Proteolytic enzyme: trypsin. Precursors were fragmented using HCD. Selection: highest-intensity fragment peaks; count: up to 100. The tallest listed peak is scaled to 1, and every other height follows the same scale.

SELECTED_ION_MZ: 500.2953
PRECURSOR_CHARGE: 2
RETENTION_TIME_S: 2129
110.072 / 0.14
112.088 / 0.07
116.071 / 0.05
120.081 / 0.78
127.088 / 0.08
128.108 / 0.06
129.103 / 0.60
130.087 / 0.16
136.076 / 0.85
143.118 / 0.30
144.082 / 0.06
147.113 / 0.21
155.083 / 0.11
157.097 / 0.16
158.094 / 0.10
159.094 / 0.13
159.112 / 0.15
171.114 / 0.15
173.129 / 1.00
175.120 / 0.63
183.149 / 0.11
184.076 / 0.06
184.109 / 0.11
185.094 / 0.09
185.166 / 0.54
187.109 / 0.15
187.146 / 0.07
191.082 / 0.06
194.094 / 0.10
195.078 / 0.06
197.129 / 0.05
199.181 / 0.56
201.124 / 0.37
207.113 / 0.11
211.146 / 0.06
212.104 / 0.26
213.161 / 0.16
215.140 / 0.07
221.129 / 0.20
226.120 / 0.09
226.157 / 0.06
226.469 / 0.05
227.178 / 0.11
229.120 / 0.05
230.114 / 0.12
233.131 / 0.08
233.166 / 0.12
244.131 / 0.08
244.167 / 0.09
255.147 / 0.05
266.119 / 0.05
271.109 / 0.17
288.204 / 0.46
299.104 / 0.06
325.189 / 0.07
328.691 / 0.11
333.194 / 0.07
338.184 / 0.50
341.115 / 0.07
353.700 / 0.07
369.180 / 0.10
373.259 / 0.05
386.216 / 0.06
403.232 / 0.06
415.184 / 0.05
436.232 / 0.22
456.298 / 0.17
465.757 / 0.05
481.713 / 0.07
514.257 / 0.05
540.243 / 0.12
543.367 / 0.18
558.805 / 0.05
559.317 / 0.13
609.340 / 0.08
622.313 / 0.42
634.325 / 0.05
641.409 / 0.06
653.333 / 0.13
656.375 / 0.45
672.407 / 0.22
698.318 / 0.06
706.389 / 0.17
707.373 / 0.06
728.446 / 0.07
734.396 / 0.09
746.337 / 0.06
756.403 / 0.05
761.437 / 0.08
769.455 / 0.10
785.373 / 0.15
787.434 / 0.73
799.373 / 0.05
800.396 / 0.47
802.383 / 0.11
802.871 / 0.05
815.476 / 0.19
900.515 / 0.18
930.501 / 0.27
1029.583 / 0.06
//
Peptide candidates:
1) VLDEGIVVR - 0.65
2) VLDEGVVIR - 0.30
The evidence is split between these peptides.
Neutral mass: 998.576 Da
Annotation (top candidate): [(175.120, "y1+"), (373.259, "y3+"), (543.367, "y5+"), (672.407, "y6+"), (787.434, "y7+"), (900.515, "y8+"), (213.161, "b2+"), (514.257, "b5+"), (158.094, "y1-NH3+"), (609.340, "b6-H2O+"), (185.166, "a2+"), (112.088, "R-NH3 immonium")]
Likely co-fragmented peptide: IIGVSVDSSGKPALR, 3+, precursor 500.29. Ions: b2+ 227.178, y2+ 288.204, y4+ 456.298, y6+ 641.409, y7+ 728.446, y8+ 815.476, y9+ 930.501